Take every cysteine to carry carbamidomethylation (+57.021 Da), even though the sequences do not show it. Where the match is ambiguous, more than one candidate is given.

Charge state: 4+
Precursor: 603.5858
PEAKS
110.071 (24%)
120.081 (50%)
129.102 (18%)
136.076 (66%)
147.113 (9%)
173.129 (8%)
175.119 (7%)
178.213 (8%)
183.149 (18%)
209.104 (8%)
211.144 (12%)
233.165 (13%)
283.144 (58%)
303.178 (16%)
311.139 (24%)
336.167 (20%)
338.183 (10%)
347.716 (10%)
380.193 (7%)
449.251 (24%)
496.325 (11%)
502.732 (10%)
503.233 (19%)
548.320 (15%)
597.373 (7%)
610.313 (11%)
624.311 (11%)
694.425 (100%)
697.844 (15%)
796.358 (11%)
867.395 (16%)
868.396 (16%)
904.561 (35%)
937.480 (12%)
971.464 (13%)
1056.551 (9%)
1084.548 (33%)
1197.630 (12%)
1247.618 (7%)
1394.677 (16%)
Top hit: no reliable match

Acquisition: Organism: Borreliella burgdorferi. Sample conditions: run type: fraction series; strain: B31-5A4; extract: total proteome, high pH reversed-phase fractionation; fraction: fraction 7.